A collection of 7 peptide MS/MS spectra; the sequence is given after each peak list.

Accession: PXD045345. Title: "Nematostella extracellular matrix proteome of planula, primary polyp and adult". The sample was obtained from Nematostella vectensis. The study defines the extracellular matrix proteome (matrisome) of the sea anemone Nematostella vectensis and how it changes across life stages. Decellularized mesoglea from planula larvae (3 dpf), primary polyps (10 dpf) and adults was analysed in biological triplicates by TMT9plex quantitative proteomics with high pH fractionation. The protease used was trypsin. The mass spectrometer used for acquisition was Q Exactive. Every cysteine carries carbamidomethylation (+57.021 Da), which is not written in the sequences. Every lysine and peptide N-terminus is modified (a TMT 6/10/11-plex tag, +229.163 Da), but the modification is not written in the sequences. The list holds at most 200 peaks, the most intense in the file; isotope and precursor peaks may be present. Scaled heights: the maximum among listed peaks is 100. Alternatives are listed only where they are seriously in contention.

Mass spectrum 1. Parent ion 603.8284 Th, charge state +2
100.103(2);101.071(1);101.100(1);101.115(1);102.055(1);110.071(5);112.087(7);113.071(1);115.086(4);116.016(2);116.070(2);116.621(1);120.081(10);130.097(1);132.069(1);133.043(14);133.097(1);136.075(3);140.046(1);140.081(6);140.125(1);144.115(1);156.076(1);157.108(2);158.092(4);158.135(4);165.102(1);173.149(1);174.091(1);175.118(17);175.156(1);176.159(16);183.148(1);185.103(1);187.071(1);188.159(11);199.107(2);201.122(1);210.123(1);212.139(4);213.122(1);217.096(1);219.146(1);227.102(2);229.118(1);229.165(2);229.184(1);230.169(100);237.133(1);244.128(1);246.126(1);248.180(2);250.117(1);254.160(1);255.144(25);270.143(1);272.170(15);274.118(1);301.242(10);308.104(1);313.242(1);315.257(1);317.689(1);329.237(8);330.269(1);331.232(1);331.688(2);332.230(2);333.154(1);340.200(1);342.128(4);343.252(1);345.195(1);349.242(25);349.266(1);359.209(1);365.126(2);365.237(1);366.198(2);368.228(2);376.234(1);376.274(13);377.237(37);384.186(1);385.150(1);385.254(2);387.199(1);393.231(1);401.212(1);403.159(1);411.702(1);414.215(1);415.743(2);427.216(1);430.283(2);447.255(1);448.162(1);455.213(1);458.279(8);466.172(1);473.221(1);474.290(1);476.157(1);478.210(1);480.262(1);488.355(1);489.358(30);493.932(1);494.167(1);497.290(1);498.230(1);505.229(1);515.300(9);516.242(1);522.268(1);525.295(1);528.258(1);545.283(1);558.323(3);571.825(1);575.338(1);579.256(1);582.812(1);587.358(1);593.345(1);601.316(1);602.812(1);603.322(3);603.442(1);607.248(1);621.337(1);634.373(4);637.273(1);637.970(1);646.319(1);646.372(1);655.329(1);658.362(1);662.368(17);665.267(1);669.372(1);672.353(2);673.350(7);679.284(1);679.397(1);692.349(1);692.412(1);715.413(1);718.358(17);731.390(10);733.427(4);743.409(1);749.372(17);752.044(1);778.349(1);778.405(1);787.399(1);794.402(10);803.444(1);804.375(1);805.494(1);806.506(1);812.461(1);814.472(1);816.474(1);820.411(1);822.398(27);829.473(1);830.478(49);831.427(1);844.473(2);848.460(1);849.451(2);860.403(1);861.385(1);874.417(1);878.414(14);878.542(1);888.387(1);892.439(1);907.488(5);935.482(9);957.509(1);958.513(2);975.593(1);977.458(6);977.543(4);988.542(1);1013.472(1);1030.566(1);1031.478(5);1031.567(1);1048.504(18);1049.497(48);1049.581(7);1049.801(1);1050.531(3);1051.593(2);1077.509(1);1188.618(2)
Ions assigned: 175.118 y1+ +R, 272.170 y2+ +P, 385.254 y3+ +I, 545.283 y4+ +C, 692.349 y5+ +F, 749.372 y6+ +G, 878.414 y7+ +E, 329.237 b1+ +V, 458.279 b2+ +E, 515.300 b3+ +G, 662.368 b4+ +F, 822.398 b5+ +C, 935.482 b6+ +I, 157.108 y1-H2O+, 158.092 y1-NH3+, 254.160 y2-H2O+, 255.144 y2-NH3+, 368.228 y3-NH3+, 528.258 y4-NH3+, 860.403 y7-H2O+, 861.385 y7-NH3+, 497.290 b3-H2O+, 301.242 a1+, 430.283 a2+, 634.373 a4+, 794.402 a5+, 907.488 a6+, 365.126 internal GFC, 478.210 internal GFCI, 494.167 internal EGFC, 102.055 E immonium, 112.087 R-NH3 immonium, 120.081 F immonium, 133.043 C(cam) immonium, 230.169 whole tag
Best candidate: VEGFCIPR
Confidence: 99%
Mods: only the fixed ones

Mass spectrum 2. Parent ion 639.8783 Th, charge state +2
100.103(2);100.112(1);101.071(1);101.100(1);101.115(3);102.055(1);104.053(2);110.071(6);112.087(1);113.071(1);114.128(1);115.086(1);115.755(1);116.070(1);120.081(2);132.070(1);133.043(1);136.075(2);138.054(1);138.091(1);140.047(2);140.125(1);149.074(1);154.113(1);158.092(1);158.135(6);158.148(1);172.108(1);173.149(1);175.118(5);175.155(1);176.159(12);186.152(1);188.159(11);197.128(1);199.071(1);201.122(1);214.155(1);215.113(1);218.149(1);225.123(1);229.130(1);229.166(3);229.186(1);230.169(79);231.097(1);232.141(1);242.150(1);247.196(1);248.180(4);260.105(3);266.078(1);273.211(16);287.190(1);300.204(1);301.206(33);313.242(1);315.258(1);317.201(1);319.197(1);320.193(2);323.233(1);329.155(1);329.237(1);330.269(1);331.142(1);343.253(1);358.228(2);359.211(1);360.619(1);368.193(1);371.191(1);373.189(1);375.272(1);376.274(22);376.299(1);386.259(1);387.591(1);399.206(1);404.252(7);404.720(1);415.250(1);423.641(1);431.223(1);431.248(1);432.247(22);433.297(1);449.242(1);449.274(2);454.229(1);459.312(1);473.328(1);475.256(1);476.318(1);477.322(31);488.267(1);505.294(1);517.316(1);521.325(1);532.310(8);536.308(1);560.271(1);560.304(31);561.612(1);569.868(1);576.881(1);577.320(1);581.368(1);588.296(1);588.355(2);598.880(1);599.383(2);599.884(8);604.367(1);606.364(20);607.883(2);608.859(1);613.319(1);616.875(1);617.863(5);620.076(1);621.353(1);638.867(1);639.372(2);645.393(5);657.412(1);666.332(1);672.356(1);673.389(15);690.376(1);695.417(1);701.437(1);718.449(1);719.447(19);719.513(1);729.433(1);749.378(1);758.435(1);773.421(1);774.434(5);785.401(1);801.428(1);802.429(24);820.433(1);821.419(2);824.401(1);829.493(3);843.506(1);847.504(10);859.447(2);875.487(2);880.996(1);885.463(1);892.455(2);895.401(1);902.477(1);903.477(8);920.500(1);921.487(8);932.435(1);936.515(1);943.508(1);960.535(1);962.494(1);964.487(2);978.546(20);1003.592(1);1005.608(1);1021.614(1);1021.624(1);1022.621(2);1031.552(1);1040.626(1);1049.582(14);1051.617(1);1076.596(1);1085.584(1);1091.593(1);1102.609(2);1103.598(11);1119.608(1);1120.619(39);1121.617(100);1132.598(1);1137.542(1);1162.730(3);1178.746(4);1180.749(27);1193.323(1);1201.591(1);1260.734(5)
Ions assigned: 376.274 y1+ +K, 477.322 y2+ +T, 606.364 y3+ +E, 719.447 y4+ +L, 847.504 y5+ +Q, 978.546 y6+ +M, 301.206 b1+ +A, 432.247 b2+ +M, 560.304 b3+ +Q, 673.389 b4+ +L, 802.429 b5+ +E, 903.477 b6+ +T, 459.312 y2-H2O+, 588.355 y3-H2O+, 701.437 y4-H2O+, 829.493 y5-H2O+, 415.250 y5-H2O++, 960.535 y6-H2O+, 785.401 b5-NH3+, 885.463 b6-H2O+, 273.211 a1+, 404.252 a2+, 532.310 a3+, 645.393 a4+, 774.434 a5+, 875.487 a6+, 214.155 internal QL-CO, 231.097 internal ET, 242.150 internal QL, 260.105 internal MQ, 371.191 internal QLE, 373.189 internal MQL, 101.071 Q immonium, 102.055 E immonium, 104.053 M immonium, 230.169 whole tag
Best candidate: AMQLETK
Confidence: 99%
Mods: only the fixed ones

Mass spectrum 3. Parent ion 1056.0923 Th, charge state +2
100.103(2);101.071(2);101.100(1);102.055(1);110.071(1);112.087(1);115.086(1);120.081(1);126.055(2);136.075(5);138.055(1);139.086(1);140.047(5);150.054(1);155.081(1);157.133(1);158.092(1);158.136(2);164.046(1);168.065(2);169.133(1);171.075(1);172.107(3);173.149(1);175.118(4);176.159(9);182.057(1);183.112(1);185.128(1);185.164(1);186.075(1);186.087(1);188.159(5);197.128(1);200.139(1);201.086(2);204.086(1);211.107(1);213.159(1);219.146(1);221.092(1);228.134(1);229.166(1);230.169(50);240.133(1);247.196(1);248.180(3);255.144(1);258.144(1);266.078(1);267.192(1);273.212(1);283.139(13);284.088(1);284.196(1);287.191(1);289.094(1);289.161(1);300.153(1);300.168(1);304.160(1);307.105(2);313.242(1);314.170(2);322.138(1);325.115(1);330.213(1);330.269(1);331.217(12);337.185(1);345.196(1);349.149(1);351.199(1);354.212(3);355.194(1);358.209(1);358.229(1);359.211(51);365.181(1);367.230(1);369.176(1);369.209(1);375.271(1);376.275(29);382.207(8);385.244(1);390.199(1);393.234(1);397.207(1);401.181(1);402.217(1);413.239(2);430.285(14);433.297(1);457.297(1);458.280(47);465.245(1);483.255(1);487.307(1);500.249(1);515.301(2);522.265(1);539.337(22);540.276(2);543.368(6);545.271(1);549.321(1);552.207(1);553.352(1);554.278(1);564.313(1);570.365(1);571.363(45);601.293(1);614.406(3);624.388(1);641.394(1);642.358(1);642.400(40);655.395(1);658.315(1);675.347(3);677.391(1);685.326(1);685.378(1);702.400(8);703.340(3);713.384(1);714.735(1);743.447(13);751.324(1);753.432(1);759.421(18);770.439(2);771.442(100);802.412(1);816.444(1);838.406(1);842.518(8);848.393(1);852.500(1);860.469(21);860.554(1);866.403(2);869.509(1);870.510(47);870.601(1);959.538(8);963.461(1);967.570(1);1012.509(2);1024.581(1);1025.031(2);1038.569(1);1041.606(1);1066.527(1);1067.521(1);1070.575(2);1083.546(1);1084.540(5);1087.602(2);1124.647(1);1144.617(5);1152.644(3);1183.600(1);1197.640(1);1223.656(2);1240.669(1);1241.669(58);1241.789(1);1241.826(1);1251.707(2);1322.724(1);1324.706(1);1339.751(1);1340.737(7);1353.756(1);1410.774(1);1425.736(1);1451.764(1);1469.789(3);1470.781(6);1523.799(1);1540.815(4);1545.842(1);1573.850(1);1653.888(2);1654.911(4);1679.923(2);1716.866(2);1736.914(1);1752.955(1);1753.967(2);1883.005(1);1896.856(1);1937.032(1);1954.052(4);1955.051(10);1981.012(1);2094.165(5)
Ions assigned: 376.275 y1+ +K, 539.337 y2+ +Y, 702.400 y3+ +Y, 759.421 y4+ +G, 860.469 y5+ +T, 959.538 y6+ +V, 1087.602 y7+ +Q, 1144.617 y8+ +G, 1241.669 y9+ +P, 1340.737 y10+ +V, 1469.789 y11+ +E, 1540.815 y12+ +A, 1653.888 y13+ +L, 1752.955 y14+ +V, 359.211 b1+ +E, 458.280 b2+ +V, 571.363 b3+ +L, 642.400 b4+ +A, 771.442 b5+ +E, 870.510 b6+ +V, 967.570 b7+ +P, 1024.581 b8+ +G, 1152.644 b9+ +Q, 1251.707 b10+ +V, 685.378 y3-NH3+, 1070.575 y7-NH3+, 1223.656 y9-H2O+, 1322.724 y10-H2O+, 1451.764 y11-H2O+, 1523.799 y12-NH3+, 553.352 b3-H2O+, 624.388 b4-H2O+, 753.432 b5-H2O+, 852.500 b6-H2O+, 331.217 a1+, 430.285 a2+, 543.368 a3+, 614.406 a4+, 743.447 a5+, 842.518 a6+, 1124.647 a9+, 155.081 internal PG, 157.133 internal LA-CO, 158.092 internal GQ-CO, 169.133 internal VP-CO, 185.128 internal LA, 185.164 internal VL-CO, 186.087 internal GQ, 197.128 internal VP, 200.139 internal QV-CO, 201.086 internal AE, 213.159 internal VL, 221.092 internal GY, 228.134 internal QV, 240.133 internal VTG-H2O, 258.144 internal VTG, 283.139 internal PGQ, 284.196 internal VLA, 300.153 internal AEV, 314.170 internal LAE, 322.138 internal TGY, 382.207 internal VPGQ, 397.207 internal AEVP, 413.239 internal VLAE, 483.255 internal PGQVT, 540.276 internal PGQVTG, 101.071 Q immonium, 102.055 E immonium, 136.075 Y immonium, 230.169 whole tag
Best candidate: EVLAEVPGQVTGYYK
Confidence: 99%
Mods: only the fixed ones

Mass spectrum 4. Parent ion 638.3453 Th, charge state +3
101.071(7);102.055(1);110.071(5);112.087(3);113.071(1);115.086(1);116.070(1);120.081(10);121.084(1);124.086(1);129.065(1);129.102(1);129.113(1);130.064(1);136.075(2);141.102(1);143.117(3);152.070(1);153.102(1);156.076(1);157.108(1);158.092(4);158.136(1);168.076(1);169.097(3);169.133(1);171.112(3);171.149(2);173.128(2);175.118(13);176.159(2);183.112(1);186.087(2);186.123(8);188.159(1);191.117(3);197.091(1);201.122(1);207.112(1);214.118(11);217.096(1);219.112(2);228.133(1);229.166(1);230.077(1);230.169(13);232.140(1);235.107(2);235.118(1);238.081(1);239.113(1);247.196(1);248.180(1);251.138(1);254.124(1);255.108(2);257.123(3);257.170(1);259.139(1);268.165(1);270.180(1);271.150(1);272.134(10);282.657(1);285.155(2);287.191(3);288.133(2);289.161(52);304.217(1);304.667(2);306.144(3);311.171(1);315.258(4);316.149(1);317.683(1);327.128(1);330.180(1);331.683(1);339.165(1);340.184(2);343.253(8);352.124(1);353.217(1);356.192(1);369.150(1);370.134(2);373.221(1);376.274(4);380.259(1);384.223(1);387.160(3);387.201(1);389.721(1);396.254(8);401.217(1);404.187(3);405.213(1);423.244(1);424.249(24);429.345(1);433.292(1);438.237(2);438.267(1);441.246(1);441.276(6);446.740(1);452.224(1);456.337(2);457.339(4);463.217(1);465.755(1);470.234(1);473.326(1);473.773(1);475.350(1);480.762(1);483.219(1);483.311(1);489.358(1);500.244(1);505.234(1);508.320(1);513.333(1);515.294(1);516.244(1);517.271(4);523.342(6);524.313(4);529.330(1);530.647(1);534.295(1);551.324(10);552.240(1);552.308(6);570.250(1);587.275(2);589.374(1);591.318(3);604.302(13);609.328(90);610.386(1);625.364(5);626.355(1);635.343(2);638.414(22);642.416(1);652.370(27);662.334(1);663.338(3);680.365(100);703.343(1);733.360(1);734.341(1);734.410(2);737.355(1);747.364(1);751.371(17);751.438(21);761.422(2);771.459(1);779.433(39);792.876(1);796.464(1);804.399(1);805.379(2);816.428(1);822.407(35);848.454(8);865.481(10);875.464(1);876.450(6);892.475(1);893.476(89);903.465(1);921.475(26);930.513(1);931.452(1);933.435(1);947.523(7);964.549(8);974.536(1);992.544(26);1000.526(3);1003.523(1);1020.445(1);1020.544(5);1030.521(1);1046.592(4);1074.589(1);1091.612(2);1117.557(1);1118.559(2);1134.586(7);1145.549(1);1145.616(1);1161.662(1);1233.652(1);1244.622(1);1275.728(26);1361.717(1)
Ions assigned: 175.118 y1+ +R, 289.161 y2+ +N, 404.187 y3+ +D, 517.271 y4+ +L, 259.139 y4++, 604.302 y5+ +S, 751.371 y6+ +F, 822.407 y7+ +A, 921.475 y8+ +V, 1020.544 y9+ +V, 1134.586 y10+ +N, 1233.652 y11+ +V, 1361.717 y13+ +GA, 287.191 b1+ +G, 424.249 b2+ +H, 552.308 b3+ +Q, 609.328 b4+ +G, 680.365 b5+ +A, 779.433 b6+ +V, 893.476 b7+ +N, 992.544 b8+ +V, 1091.612 b9+ +V, 157.108 y1-H2O+, 158.092 y1-NH3+, 271.150 y2-H2O+, 272.134 y2-NH3+, 387.160 y3-NH3+, 500.244 y4-NH3+, 587.275 y5-NH3+, 733.360 y6-H2O+, 734.341 y6-NH3+, 804.399 y7-H2O+, 805.379 y7-NH3+, 903.465 y8-H2O+, 1003.523 y9-NH3+, 1117.557 y10-NH3+, 534.295 b3-H2O+, 591.318 b4-H2O+, 663.338 b5-NH3+, 331.683 b5-H2O++, 761.422 b6-H2O+, 875.464 b7-H2O+, 876.450 b7-NH3+, 438.237 b7-H2O++, 974.536 b8-H2O+, 1074.589 b9-NH3+, 1145.616 b10-NH3+, 396.254 a2+, 524.313 a3+, 652.370 a5+, 751.438 a6+, 865.481 a7+, 964.549 a8+, 129.065 internal GA, 143.117 internal AV-CO, 171.112 internal AV, 173.128 internal SL-CO, 183.112 internal SL-H2O, 186.087 internal QG, 186.123 internal VN-CO, 191.117 internal AF-CO, 201.122 internal SL, 207.112 internal FS-CO, 214.118 internal VN, 217.096 internal FS-H2O, 219.112 internal AF, 228.133 internal GAV, 230.077 internal DN, 235.107 internal FS, 257.123 internal QGA, 270.180 internal VVA, 285.155 internal AVN, 288.133 internal AFS-H2O, 306.144 internal AFS, 316.149 internal SLD, 356.192 internal QGAV, 384.223 internal AVNV, 405.213 internal VAFS, 463.217 internal FSLD, 101.071 Q immonium, 110.071 H immonium, 112.087 R-NH3 immonium, 120.081 F immonium, 129.113 R immonium, 230.169 whole tag, 121.084 F immonium M+1
Best candidate: GHQGAVNVVAFSLDNR
Confidence: 99%
Mods: only the fixed ones

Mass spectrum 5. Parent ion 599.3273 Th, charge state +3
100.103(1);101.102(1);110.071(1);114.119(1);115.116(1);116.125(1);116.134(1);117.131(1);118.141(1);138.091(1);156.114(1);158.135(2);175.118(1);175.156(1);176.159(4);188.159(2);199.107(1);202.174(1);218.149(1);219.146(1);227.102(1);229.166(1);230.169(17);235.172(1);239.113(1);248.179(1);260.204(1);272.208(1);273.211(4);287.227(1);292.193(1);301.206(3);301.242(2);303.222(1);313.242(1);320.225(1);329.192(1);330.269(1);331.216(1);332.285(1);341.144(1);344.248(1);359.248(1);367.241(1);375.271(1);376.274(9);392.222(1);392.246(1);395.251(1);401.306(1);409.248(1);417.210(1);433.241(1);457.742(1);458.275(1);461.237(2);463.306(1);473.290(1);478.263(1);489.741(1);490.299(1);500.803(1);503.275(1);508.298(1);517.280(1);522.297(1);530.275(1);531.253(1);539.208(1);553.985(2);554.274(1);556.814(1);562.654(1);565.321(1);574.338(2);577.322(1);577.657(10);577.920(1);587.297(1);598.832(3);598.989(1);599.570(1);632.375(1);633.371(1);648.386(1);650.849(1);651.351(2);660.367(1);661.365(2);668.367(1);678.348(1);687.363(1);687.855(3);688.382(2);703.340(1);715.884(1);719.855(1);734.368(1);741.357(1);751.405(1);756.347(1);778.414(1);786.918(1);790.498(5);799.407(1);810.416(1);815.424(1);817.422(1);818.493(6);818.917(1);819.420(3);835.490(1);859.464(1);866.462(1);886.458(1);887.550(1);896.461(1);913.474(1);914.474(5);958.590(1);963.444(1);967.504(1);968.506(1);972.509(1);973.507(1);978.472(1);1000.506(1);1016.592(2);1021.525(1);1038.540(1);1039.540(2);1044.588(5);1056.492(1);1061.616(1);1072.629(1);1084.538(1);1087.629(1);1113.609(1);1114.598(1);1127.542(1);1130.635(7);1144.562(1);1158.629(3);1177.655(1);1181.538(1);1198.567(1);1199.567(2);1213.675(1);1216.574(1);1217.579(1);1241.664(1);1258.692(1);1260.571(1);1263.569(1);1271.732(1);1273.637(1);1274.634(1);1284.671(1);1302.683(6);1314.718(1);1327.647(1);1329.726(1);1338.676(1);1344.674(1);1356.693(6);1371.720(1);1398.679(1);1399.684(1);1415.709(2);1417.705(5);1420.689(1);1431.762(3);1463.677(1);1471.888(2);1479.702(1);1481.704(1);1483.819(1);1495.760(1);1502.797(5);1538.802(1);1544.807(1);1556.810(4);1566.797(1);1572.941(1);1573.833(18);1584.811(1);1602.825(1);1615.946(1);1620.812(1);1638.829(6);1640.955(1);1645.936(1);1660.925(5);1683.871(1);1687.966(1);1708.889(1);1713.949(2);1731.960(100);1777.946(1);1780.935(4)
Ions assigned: 376.274 y1+ +K, 978.472 y6+, 489.741 y6++, 668.367 y7++ +K, 1495.760 y8+ +C, 301.206 b1+ +A, 461.237 b2+ +C, 818.493 b3+ +K, 458.275 b4++ +P, 1044.588 b5+ +E, 1158.629 b6+ +N, 1420.689 b8+ +M(+15.99)D, 359.248 y1-NH3+, 473.290 y2-H2O+, 574.338 y3-CH4SO+, 688.382 y4-CH4SO+, 734.368 y4-H2O+, 817.422 y5-CH4SO+, 914.474 y6-CH4SO+, 457.742 y6-CH4SO++, 1271.732 y7-CH4SO+, 1431.762 y8-CH4SO+, 1241.664 b7-CH4SO+, 1356.693 b8-CH4SO+, 273.211 a1+, 433.241 a2+, 790.498 a3+, 1016.592 a5+, 1130.635 a6+, 230.169 whole tag
Best candidate: ACKPENM(+15.99)DK
Confidence: 90%
Mods: oxidation on M7

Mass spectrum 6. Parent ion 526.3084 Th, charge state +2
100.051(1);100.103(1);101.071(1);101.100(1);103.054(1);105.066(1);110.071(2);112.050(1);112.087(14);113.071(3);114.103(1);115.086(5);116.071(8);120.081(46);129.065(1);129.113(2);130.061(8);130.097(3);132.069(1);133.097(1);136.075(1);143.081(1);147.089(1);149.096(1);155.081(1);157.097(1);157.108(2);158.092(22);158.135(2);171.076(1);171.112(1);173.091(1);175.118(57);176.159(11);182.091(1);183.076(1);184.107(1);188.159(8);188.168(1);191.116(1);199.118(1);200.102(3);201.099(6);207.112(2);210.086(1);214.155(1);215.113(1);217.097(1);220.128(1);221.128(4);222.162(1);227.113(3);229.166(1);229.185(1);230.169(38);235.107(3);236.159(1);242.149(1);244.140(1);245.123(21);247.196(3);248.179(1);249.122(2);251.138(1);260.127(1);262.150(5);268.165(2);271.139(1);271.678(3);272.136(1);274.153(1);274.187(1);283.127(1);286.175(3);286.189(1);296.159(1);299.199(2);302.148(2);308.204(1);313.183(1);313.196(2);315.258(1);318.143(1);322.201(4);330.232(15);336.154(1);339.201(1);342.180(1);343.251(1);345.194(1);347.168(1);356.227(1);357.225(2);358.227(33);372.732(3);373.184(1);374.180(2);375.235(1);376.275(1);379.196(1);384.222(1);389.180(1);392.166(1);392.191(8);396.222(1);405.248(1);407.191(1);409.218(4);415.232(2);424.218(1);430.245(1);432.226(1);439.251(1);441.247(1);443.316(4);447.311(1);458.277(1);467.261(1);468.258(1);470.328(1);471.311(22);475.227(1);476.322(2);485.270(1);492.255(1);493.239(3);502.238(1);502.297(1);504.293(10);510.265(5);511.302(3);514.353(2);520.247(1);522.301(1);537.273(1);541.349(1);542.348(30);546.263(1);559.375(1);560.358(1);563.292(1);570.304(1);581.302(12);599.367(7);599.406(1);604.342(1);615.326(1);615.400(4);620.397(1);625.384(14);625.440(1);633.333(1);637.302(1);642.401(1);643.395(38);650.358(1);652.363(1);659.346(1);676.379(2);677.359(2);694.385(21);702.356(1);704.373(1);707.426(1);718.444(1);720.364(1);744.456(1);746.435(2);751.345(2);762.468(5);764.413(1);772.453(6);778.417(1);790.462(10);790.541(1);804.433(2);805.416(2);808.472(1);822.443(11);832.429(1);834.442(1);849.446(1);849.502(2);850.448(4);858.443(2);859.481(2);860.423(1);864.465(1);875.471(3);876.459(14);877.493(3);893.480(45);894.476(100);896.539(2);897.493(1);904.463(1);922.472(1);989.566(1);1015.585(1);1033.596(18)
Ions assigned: 175.118 y1+ +R, 262.150 y2+ +S, 409.218 y3+ +F, 510.265 y4+ +T, 581.302 y5+ +A, 694.385 y6+ +L, 358.227 b1+ +Q, 471.311 b2+ +L, 542.348 b3+ +A, 643.395 b4+ +T, 790.462 b5+ +F, 877.493 b6+ +S, 157.108 y1-H2O+, 158.092 y1-NH3+, 244.140 y2-H2O+, 245.123 y2-NH3+, 392.191 y3-NH3+, 492.255 y4-H2O+, 493.239 y4-NH3+, 563.292 y5-H2O+, 676.379 y6-H2O+, 677.359 y6-NH3+, 625.384 b4-H2O+, 772.453 b5-H2O+, 859.481 b6-H2O+, 330.232 a1+, 443.316 a2+, 514.353 a3+, 615.400 a4+, 762.468 a5+, 849.502 a6+, 155.081 internal AT-H2O, 173.091 internal AT, 207.112 internal FS-CO, 217.097 internal FS-H2O, 221.128 internal TF-CO, 235.107 internal FS, 249.122 internal TF, 268.165 internal LAT-H2O, 286.175 internal LAT, 318.143 internal TFS-H2O, 336.154 internal TFS, 407.191 internal ATFS, 101.071 Q immonium, 112.087 R-NH3 immonium, 120.081 F immonium, 129.113 R immonium, 230.169 whole tag
Best candidate: QLATFSR
Confidence: 99%
Mods: only the fixed ones

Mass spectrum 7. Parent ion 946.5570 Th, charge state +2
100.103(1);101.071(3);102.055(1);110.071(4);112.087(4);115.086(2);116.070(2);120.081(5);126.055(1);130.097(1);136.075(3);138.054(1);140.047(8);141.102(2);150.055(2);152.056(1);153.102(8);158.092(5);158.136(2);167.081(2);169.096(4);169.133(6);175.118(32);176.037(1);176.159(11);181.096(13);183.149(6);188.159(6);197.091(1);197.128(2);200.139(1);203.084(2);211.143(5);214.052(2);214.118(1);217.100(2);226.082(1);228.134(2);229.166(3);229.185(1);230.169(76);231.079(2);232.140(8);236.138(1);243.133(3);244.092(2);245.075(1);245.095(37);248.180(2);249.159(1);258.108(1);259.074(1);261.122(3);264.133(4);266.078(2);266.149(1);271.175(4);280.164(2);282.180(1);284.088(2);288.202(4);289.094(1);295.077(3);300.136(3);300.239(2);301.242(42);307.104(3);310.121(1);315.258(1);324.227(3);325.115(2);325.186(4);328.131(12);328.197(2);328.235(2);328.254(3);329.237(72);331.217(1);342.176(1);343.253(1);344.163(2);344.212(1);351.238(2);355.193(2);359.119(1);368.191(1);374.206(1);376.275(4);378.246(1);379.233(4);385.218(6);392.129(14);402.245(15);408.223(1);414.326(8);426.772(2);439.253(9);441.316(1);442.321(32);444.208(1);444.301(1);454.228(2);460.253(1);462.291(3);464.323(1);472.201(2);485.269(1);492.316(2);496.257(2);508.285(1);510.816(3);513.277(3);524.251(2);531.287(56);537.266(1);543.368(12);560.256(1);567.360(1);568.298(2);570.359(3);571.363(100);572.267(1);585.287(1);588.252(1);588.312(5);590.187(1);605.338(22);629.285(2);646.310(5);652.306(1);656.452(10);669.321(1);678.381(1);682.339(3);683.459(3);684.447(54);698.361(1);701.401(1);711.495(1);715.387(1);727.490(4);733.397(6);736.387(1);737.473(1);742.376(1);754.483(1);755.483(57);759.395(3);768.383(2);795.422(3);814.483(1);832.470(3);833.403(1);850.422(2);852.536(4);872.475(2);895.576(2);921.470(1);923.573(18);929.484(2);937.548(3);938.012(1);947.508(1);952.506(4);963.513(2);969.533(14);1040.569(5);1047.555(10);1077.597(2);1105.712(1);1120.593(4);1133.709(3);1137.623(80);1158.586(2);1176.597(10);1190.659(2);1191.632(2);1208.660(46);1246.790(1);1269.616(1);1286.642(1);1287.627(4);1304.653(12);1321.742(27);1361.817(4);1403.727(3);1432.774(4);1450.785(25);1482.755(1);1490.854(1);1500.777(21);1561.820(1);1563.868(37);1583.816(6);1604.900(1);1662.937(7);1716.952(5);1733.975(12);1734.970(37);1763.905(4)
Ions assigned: 175.118 y1+ +R, 288.202 y2+ +I, 402.245 y3+ +N, 531.287 y4+ +E, 646.310 y5+ +D, 759.395 y6+ +L, 872.475 y7+ +L, 969.533 y8+ +P, 485.269 y8++, 1040.569 y9+ +A, 1137.623 y10+ +P, 1208.660 y11+ +A, 1321.742 y12+ +I, 1450.785 y13+ +E, 1563.868 y14+ +I, 329.237 b1+ +V, 442.321 b2+ +I, 571.363 b3+ +E, 684.447 b4+ +I, 755.483 b5+ +A, 852.536 b6+ +P, 923.573 b7+ +A, 1133.709 b9+ +PL, 1246.790 b10+ +L, 1361.817 b11+ +D, 1490.854 b12+ +E, 1604.900 b13+ +N, 158.092 y1-NH3+, 271.175 y2-NH3+, 385.218 y3-NH3+, 513.277 y4-H2O+, 629.285 y5-NH3+, 742.376 y6-NH3+, 952.506 y8-NH3+, 1120.593 y10-NH3+, 1190.659 y11-H2O+, 1191.632 y11-NH3+, 1432.774 y13-H2O+, 737.473 b5-H2O+, 301.242 a1+, 414.326 a2+, 543.368 a3+, 656.452 a4+, 727.490 a5+, 895.576 a7+, 1105.712 a9+, 937.548 precursor-H2O++, 141.102 internal AP-CO, 169.096 internal AP, 183.149 internal PL-CO, 200.139 internal NI-CO, 211.143 internal PL, 226.082 internal EN-H2O, 228.134 internal NI, 243.133 internal IE, 244.092 internal EN, 245.075 internal DE, 266.149 internal PAP, 282.180 internal IAP, 324.227 internal PLL, 359.119 internal DEN, 379.233 internal PAPL, 439.253 internal PLLD, 472.201 internal LDEN, 492.316 internal PAPLL, 568.298 internal PLLDE, 682.339 internal PLLDEN, 102.055 E immonium, 112.087 R-NH3 immonium, 230.169 whole tag
Best candidate: VIEIAPAPLLDENIR
Confidence: 99%
Mods: only the fixed ones